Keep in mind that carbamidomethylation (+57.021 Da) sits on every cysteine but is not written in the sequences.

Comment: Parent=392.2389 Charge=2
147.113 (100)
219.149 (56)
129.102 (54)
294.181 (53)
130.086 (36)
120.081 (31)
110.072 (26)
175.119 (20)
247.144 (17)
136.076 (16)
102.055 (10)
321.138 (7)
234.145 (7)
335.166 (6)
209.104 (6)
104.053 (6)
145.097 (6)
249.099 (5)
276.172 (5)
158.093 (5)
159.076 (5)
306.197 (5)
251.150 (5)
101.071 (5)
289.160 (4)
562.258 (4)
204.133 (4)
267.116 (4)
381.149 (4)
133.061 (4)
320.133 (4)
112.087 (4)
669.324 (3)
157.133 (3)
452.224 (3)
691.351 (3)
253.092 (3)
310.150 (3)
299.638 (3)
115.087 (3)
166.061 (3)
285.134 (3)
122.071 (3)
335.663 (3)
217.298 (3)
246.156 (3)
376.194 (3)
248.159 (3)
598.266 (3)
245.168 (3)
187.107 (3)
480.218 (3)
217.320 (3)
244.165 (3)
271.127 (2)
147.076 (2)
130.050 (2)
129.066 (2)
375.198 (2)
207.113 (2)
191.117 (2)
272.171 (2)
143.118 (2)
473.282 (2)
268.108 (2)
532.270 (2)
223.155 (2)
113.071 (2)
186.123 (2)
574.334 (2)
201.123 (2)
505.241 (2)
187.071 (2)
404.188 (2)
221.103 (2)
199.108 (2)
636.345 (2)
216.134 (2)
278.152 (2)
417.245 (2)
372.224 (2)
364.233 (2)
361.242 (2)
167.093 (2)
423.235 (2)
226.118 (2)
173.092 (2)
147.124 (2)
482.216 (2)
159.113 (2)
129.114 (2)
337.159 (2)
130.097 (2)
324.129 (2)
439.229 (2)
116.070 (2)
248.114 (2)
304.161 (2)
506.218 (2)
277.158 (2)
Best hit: TAHLITK
Confidence: 98%
Close rivals: nothing close
Modifications: none | Formula: C35H62N10O10 | Monoisotopic mass: 782.4650 Da | Share of listed intensity explained: 35% | Bond coverage: 5 of 6 | Protein: Nesprin-1 (SYNE1, Q8NF91) | Residues: 769-775 | Protein's organism: Homo sapiens | Observed mass: 782.463 Da
Interpreted peaks: 147.11 y1; 129.10 y1-H2O; 130.09 y1-NH3; 110.07 H immonium; 145.10 a2; 306.20 y5++; 310.15 b3; 248.16 y2; 364.23 int. HLI; 361.24 y3; 423.24 b4; 173.09 b2

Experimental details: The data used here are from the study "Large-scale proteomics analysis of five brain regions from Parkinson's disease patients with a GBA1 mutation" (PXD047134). The specimen is from Homo sapiens. Recorded for this sample: material: brain tissue; clinical group: idiopathic Parkinson's disease. Digestion of the proteins employed trypsin. Fragment spectra were generated by HCD and measured on Q Exactive HF.